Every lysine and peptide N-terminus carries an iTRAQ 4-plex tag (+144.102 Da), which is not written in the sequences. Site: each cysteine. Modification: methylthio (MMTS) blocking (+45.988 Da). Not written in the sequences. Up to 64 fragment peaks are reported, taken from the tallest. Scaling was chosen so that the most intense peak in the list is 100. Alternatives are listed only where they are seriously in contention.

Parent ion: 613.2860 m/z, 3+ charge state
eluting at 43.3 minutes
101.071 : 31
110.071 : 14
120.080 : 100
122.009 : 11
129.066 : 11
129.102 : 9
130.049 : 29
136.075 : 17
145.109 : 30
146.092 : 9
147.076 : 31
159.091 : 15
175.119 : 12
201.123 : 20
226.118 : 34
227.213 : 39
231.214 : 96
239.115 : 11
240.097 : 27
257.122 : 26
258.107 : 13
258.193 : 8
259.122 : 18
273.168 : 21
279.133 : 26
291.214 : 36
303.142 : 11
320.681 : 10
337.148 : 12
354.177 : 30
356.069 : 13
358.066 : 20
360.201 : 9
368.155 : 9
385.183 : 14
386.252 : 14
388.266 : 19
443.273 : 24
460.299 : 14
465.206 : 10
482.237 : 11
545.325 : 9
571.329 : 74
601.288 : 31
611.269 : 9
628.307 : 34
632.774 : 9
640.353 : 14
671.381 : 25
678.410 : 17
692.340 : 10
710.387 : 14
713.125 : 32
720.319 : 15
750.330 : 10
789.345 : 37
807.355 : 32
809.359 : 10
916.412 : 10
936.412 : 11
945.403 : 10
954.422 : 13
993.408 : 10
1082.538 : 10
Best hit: QLGQCSFQQPQQQQ
Certainty: confident
Molecular formula: C73[13C]3H120N23[15N]O25S2; Intensity explained: 44%; Backbone bonds with an ion: 9 of 13; Neutral mass: 1836.836 Da; Residues whose order the peaks leave open: P10-Q13
Fragment assignments: 147.076 is y1 | 628.307 is y5 | 273.168 is b1 | 386.252 is b2 | 443.273 is b3 | 571.329 is b4 | 720.319 is b5 | 807.355 is b6 | 954.422 is b7 | 129.066 is y1-H2O | 130.049 is y1-NH3 | 257.122 is y2-H2O | 258.107 is y2-NH3 | 385.183 is y3-H2O | 611.269 is y5-NH3 | 789.345 is b6-H2O | 936.412 is b7-H2O | 354.177 is int QQP | 101.071 is immonium Q | 120.080 is immonium F | 145.109 is whole tag

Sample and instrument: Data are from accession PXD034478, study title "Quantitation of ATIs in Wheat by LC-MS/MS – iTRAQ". The study covers Triticum aestivum and Triticum turgidum subsp. durum. Sample details: material: wholemeal flour (grain); extract: total extractable protein (50% 1-propanol, Tris-HCl, DTT), tryptic peptides; itraq mix: control cultivar (114, 116) and ATI-silenced line (115, 117). Cleaved with trypsin. The experiment used Q Exactive HF as its mass spectrometer.